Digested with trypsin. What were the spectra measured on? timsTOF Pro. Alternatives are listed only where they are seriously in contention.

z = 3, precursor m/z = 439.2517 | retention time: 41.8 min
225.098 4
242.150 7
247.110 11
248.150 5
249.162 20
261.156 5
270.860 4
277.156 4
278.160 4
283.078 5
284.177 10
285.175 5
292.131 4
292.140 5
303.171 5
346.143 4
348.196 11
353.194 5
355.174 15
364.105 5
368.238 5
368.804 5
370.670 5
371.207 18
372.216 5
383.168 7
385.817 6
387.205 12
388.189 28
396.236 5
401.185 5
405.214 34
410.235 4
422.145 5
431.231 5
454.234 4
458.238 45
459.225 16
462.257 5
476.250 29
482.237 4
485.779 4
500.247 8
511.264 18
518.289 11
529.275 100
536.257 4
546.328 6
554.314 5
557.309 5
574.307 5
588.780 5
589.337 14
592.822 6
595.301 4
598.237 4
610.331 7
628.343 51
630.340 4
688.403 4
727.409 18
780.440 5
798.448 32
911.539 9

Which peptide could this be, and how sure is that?
IQYLAVVASSHK
Estimated probability: 99%

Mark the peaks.
529.275 = y5, 628.343 = y6, 458.238 = y4, 405.214 = b3, 798.448 = y8, 476.250 = QYLA internal, 388.189 = b3-NH3, 249.162 = YL-CO internal, 727.409 = y7, 511.264 = y5-H2O, 371.207 = y3, 589.337 = b5, 387.205 = b3-H2O, 348.196 = YLA internal, 284.177 = y2, 911.539 = y9, 610.331 = y6-H2O, 383.168 = ASSH internal, 242.150 = b2, 592.822 = y11-H2O²⁺, 353.194 = y3-H2O, 780.440 = y8-H2O, 225.098 = SH internal, 277.156 = YL internal, 688.403 = b6, 292.131 = QY internal

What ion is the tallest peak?
That peak, m/z 529.275, is y5: the last 5 residues (ASSHK), charge 1+.

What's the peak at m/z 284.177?
The m/z 284.177 peak is y2, meaning the last 2 residues (HK), charge 1+.

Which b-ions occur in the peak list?
b2, b3, b5 and b6.

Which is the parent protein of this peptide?
Myosin-11 (MYH11, P35749), residues 192 to 203.